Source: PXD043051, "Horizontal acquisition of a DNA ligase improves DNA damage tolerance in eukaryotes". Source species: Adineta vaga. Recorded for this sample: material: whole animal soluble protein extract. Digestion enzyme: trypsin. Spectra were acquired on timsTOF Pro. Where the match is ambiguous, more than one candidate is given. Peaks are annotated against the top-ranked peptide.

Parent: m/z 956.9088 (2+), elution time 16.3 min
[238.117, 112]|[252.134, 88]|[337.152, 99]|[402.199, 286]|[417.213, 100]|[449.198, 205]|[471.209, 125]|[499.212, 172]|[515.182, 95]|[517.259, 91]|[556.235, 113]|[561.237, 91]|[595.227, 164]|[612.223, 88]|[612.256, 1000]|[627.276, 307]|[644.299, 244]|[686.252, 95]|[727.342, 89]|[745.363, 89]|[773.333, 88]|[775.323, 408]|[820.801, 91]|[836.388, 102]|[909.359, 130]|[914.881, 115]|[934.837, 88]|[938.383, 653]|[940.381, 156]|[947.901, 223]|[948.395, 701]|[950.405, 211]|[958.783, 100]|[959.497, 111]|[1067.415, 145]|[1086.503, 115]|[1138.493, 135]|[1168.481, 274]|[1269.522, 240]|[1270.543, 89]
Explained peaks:
- y3 +C[Carbamidomethyl]NR, 449.198
- y4 +Y, 612.256
- y5 +Y, 775.323
- y6 +Y, 938.383
- y7 +E, 1067.415
- y8 +T, 1168.481
- y9 +T, 1269.522
- b4, 402.199
- b6 +NQ, 644.299
- b10, 1138.493
- y4-NH3, 595.227
- b5-NH3, 499.212
- b6-NH3, 627.276
- b7-H2O, 727.342
- b10-NH3(2+), 561.237
- prec-H2O(2+), 947.901
- prec-NH3(2+), 948.395
Sequence: GKSENQTTEYYYC[Carbamidomethyl]NR
How sure: 99%
Modified residues: carbamidomethylation on C13 | Precursor error: -1.4 ppm | Backbone bonds with an ion: 8 of 14 | Order not fixed by the main ion series: G1-E4, N5-Q6, C13-R15